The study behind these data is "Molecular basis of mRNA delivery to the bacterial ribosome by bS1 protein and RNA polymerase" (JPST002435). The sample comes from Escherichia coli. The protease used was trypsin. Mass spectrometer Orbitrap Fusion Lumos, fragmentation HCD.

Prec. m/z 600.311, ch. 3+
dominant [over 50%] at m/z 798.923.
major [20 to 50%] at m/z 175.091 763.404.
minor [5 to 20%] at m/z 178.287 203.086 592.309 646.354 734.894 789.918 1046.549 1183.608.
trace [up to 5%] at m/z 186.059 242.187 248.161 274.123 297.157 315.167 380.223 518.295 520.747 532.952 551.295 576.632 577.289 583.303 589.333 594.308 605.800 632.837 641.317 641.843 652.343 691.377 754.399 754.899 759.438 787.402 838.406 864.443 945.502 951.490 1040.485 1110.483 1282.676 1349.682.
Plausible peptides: {"AMAGSVVHTGEIGAGNVTK": 0.99}
Chemical formula: C75H127N23O26S
Matched intensity: 93%
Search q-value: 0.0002
Source protein: 2-hydroxy-3-oxopropionate reductase (garR, P0ABQ2)
Taxon: Escherichia coli
Observed mass: 1797.911 Da
Order not fixed by the main ion series: G10-E11, G15-V17, T18-K19
Matched peaks: 175.091 a2, 203.086 b2, 248.161 y2, 274.123 b3, 315.167 y7-NH3 2+, 380.223 y8 2+, 518.295 y5, 520.747 b11 2+, 532.952 y17 3+, 576.632 y18 3+, 577.289 b12 2+, 583.303 y12-H2O 2+, 589.333 y6, 592.309 y12 2+, 594.308 precursor-H2O 3+, 605.800 b13 2+, 632.837 y13-H2O 2+, 641.317 b14 2+, 641.843 y13 2+, 646.354 y7, 691.377 y14 2+, 734.894 y15 2+, 754.399 y16-H2O 2+, 754.899 y16-H2O 2+ isotope, 759.438 y8, 763.404 y16 2+, 789.918 y17-H2O 2+, 798.923 y17 2+, 864.443 y18 2+, 945.502 y10, 1040.485 b11, 1046.549 y11, 1183.608 y12, 1282.676 y13